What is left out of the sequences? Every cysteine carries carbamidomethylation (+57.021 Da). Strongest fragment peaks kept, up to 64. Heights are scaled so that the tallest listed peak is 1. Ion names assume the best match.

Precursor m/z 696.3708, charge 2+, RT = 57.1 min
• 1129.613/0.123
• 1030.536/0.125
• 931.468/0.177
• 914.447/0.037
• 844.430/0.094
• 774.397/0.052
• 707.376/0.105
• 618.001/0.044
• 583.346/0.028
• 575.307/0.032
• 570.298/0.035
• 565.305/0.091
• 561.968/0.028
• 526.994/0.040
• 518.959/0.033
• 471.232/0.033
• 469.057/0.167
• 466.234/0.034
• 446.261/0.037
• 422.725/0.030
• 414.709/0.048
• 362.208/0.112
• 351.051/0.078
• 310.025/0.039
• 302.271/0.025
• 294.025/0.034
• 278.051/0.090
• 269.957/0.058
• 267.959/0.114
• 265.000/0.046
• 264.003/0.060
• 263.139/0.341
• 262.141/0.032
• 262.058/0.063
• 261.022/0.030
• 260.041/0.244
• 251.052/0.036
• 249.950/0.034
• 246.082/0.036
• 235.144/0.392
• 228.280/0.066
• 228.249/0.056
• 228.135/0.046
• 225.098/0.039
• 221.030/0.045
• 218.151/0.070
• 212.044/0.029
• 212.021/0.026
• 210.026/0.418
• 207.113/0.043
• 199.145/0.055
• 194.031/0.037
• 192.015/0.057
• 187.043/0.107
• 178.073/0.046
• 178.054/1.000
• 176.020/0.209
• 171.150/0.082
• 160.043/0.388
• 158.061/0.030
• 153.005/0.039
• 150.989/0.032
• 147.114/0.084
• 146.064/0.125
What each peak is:
mz,ion
147.114,y1
218.151,y2
707.376,y6
844.430,y7
422.725,y7++
931.468,y8
466.234,y8++
1030.536,y9
1129.613,y10
565.305,y10++
263.139,b2
362.208,b3
914.447,y8-NH3
235.144,a2
Peptide call: YVVVSHFVNEAK (secure, 99%)
Modified residues: none
Chemical formula: C65H98N16O18
Mass error: +1.8 ppm
Backbone bonds with an ion: 7 of 11

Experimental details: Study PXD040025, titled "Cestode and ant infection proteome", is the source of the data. The material is from Temnothorax nylanderi. Protease used: trypsin. Setup: Q Exactive HF, HCD.